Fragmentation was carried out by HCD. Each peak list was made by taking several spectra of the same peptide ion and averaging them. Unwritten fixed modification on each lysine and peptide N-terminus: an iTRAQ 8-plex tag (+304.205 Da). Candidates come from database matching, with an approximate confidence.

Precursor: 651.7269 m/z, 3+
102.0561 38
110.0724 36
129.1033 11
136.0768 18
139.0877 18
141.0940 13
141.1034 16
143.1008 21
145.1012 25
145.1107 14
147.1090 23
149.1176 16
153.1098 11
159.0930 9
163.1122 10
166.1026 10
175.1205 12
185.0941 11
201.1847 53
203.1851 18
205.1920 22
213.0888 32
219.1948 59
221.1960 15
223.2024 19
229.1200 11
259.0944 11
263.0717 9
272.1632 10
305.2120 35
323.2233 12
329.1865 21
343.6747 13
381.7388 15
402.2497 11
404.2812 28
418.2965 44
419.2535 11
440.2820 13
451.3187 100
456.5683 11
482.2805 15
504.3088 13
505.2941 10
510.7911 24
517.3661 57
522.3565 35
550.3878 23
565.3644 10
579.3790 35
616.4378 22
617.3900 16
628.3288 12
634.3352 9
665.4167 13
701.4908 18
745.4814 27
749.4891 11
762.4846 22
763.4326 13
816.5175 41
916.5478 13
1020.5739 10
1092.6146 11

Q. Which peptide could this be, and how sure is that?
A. VLALDM[+15.9949]GALVAGAK
Probability correct: 99%

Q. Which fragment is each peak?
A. {"451.3187": "y1", "522.3565": "y2", "579.3790": "y3", "749.4891": "y5", "404.2812": "b1", "517.3661": "b2", "701.4908": "b4", "816.5175": "b5", "1020.5739": "b7", "305.2120": "cleaved tag"}